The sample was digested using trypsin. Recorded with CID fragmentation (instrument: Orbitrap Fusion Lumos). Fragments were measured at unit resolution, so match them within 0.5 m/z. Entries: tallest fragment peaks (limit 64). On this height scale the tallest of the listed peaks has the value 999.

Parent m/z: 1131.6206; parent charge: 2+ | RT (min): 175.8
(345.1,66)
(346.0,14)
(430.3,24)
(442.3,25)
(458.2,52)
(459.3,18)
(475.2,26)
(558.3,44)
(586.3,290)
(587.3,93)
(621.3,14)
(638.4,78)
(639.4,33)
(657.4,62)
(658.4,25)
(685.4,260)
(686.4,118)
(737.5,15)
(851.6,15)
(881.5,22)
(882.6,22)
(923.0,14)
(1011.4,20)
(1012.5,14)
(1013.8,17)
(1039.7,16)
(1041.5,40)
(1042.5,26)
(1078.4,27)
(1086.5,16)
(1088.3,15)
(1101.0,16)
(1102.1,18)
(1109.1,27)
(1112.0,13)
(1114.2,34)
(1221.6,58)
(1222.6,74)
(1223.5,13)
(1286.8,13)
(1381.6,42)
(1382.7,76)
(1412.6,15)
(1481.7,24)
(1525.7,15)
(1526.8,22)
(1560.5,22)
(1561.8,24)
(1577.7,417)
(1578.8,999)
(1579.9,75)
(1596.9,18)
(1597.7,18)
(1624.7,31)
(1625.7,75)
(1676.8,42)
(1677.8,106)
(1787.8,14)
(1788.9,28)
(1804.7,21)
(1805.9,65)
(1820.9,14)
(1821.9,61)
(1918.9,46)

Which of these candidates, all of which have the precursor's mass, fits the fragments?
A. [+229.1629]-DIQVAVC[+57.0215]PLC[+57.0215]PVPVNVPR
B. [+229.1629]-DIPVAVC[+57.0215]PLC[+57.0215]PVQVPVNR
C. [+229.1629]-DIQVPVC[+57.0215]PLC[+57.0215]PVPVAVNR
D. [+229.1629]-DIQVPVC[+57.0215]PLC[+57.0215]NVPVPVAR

Choice D, [+229.1629]-DIQVPVC[+57.0215]PLC[+57.0215]NVPVPVAR.

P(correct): 0.99
What each peak is: 430.3 (a2) | 442.3 (y4) | 458.2 (b2) | 459.3 (b2 13C) | 558.3 (a3) | 586.3 (b3) | 587.3 (b3 13C) | 638.4 (y6) | 639.4 (y6 13C) | 657.4 (a4) | 685.4 (b4) | 686.4 (b4 13C) | 737.5 (y7) | 881.5 (b6) | 1041.5 (b7) | 1042.5 (b7 13C) | 1221.6 (y11) | 1381.6 (y12) | 1525.7 (b11) | 1577.7 (y14) | 1624.7 (b12) | 1676.8 (y15) | 1820.9 (b14)